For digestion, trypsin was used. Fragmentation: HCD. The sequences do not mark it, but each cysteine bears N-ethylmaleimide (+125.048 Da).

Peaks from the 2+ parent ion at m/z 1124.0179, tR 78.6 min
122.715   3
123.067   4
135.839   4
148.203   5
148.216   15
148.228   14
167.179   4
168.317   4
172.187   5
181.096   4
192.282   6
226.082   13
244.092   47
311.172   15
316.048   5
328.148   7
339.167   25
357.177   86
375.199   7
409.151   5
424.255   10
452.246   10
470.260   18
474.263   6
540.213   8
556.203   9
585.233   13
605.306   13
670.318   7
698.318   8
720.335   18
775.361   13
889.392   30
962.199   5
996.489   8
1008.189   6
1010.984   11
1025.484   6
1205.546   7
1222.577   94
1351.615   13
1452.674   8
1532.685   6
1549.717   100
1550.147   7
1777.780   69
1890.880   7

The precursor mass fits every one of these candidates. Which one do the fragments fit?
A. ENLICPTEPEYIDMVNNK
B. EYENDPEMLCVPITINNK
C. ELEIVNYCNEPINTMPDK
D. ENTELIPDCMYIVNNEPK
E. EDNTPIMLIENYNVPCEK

Which one? A, ENLICPTEPEYIDMVNNK. b and y ions matched in the spectrum: 17 for A, 1 for B, 0 for C, 1 for D and 0 for E.

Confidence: 99%
Explained peaks:
1549.717,y13
1222.577,y10
357.177,b3
1777.780,y14
244.092,b2
889.392,y14²⁺
339.167,b3-H2O
470.260,b4
720.335,y6
605.306,y5
226.082,b2-H2O
1351.615,y11
775.361,y13²⁺
452.246,b4-H2O
556.203,internal CPTE
1452.674,y12
698.318,b5
996.489,y8
375.199,y3
1205.546,y10-NH3
328.148,internal PTE
670.318,a5
1890.880,y15
474.263,y4
1532.685,y13-NH3